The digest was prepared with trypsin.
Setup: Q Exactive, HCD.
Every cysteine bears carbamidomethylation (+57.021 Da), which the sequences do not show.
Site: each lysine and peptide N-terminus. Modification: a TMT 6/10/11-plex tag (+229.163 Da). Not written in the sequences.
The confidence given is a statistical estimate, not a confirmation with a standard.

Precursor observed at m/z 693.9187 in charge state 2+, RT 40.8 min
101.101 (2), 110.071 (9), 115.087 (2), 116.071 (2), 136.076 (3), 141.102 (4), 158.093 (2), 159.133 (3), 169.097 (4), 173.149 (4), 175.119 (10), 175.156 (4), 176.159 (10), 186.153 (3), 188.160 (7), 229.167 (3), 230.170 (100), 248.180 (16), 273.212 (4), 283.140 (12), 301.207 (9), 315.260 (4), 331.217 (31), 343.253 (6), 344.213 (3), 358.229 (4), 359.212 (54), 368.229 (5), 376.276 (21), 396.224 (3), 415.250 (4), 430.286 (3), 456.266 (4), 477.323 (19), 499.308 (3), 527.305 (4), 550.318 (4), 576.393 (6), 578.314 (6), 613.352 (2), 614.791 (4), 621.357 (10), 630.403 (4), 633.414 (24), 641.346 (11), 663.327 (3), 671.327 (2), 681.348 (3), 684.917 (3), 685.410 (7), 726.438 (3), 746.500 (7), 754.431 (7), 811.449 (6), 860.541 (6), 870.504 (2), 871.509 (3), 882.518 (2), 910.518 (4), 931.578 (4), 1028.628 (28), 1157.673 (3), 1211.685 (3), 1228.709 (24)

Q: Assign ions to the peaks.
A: y1 +K 376.276, y2 +T 477.323, y3 +V 576.393, y4 +G 633.414, y5 +I 746.500, y6 +N 860.541, y7 +A 931.578, y8 +P 1028.628, b1 +E 359.212, b2 +P 456.266, b3 +A 527.305, b4 +N 641.346, b5 +I 754.431, b6 +G 811.449, b7 +V 910.518, a1 331.217, a3 499.308, a4 613.352, a5 726.438, precursor-H2O^2 684.917, precursor-NH3^2 685.410, internal-PA-CO 141.102, internal-PA 169.097, internal-PAN 283.140, internal-PANI 396.224, whole tag 230.170

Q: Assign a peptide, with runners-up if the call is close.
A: EPANIGVTK (very strong)